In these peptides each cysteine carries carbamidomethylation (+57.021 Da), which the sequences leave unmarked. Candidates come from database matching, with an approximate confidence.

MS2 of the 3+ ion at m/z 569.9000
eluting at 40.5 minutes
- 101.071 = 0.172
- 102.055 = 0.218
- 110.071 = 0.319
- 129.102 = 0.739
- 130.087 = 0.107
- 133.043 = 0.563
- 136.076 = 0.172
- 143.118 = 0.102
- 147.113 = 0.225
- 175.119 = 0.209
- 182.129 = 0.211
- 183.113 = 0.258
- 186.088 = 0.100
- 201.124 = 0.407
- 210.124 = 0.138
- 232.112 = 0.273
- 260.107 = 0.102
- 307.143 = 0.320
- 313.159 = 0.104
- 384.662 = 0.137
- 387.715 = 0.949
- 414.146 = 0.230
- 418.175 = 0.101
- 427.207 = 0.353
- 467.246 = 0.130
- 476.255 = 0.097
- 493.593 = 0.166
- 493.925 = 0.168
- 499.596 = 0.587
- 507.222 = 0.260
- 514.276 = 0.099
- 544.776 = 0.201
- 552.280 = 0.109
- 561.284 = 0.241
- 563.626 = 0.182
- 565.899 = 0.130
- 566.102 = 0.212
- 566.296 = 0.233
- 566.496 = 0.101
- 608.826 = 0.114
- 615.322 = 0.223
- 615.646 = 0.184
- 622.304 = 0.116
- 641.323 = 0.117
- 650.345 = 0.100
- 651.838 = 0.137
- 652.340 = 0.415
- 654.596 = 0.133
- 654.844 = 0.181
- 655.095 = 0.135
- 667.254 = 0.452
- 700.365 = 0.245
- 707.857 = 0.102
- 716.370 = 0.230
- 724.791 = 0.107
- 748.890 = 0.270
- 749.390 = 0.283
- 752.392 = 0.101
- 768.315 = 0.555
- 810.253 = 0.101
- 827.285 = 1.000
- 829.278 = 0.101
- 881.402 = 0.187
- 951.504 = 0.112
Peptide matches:
1. CVKYCGICCAECK 99%
Chemical formula: C67H110N20O22S5
Calculated mass: 1706.6707 Da
Precursor error: +4.4 ppm
Explained intensity: 39%
Measured neutral mass: 1706.678 Da
Peak annotations: imm(E) at 102.055, y1-H2O at 129.102, y1-NH3 at 130.087, a1 at 133.043, imm(Y) at 136.076, y1 at 147.113, a2 at 232.112, b2 at 260.107, y2 at 307.143, b6 2+ at 384.662, y6 2+ at 414.146, y3-H2O at 418.175, y4 at 507.222, y5 at 667.254, y11 2+ at 724.791, b6 at 768.315, y6-NH3 at 810.253, y6 at 827.285, b7 at 881.402

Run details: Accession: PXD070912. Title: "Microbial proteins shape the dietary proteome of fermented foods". Sample details: material: tempeh; extract: SDS lysate, S-Trap tryptic peptides. Protein digestion was performed with trypsin. Acquisition: HCD on Orbitrap Exploris 480.